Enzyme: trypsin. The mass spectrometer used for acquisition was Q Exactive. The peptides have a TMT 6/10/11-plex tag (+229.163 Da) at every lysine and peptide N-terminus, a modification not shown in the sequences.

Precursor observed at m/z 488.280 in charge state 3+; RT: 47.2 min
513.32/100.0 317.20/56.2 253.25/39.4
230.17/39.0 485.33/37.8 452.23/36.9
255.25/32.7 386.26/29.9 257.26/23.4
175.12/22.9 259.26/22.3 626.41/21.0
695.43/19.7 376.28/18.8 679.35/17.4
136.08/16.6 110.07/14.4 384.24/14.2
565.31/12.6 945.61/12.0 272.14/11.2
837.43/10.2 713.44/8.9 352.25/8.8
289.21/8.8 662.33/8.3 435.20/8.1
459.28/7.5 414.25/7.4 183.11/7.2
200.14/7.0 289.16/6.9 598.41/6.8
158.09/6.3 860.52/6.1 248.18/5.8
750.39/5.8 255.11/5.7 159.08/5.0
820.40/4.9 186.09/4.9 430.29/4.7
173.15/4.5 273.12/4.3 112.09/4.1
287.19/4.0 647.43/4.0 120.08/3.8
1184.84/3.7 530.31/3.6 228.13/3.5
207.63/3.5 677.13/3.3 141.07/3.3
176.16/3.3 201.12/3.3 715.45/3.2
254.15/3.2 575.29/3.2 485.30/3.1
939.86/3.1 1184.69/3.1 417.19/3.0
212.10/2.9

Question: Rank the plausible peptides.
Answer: SPVLSANIYNR - confident

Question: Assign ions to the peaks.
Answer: {"imm. R-NH3": 112.09, "imm. Y": 136.08, "SA-H2O internal": 141.07, "y1-NH3": 158.09, "SA internal": 159.08, "y1": 175.12, "LS-H2O internal": 183.11, "AN internal": 186.09, "NI-CO internal": 200.14, "LS internal": 201.12, "NI internal": 228.13, "intact tag": 230.17, "SAN-H2O internal": 255.11, "y2-NH3": 272.14, "SAN internal": 273.12, "y2": 289.16, "a1": 289.21, "b1": 317.20, "a2": 386.26, "b2": 414.25, "y3-NH3": 435.20, "y3": 452.23, "a3": 485.33, "b3": 513.32, "y4": 565.31, "a4": 598.41, "b4": 626.41, "y5-NH3": 662.33, "y5": 679.35, "b5-H2O": 695.43, "b5": 713.44, "y6": 750.39, "y7-NH3": 820.40, "y7": 837.43}

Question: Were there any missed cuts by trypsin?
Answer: It has none.

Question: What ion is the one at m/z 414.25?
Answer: That's b2 at m/z 414.25, in other words the first 2 residues (SP), charge 1+.

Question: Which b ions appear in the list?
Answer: b1, b2, b3, b4 and b5.

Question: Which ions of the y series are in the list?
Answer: y1, y2, y3, y4, y5, y6 and y7.